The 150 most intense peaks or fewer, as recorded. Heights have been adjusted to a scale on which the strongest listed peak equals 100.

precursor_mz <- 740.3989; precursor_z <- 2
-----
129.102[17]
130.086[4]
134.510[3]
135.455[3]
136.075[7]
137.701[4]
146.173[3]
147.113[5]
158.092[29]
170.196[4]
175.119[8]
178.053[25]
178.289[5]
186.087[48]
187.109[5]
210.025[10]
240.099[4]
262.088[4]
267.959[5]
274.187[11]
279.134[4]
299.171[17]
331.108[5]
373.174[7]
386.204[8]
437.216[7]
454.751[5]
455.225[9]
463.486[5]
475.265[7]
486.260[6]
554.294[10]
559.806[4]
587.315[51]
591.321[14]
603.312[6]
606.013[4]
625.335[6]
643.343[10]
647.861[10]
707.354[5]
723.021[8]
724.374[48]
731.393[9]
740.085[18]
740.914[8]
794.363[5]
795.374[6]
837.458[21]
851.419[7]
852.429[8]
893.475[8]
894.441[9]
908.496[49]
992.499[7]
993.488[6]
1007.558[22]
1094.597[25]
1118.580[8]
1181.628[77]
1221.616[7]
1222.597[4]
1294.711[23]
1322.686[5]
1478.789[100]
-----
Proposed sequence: [+57.0215]-GAISSVALHPSEVR
How sure: favoured, 65%
Observed mass: 1478.783 Da
Labelled peaks:
a(2): 158.092
y(1): 175.119
b(2): 186.087
internal SV: 187.109
y(2): 274.187
b(3): 299.171
b(4): 386.204
y(8)^2: 454.751
b(5)-18: 455.225
b(6)-18: 554.294
y(5): 587.315
y(11)^2: 591.321
b(7)-18: 625.335
b(7): 643.343
y(12)^2: 647.861
y(6)-17: 707.354
y(6): 724.374
p-18^2: 731.393
y(7): 837.458
y(8): 908.496
y(9): 1007.558
y(10): 1094.597
y(11): 1181.628
y(12): 1294.711

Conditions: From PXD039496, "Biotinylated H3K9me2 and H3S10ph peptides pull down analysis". This one is from Mus musculus. The peptides result from digestion with trypsin. Acquisition instrument: Orbitrap Fusion Lumos. Multiply charged fragments may be listed at their singly charged m/z, since the data were charge-deconvoluted.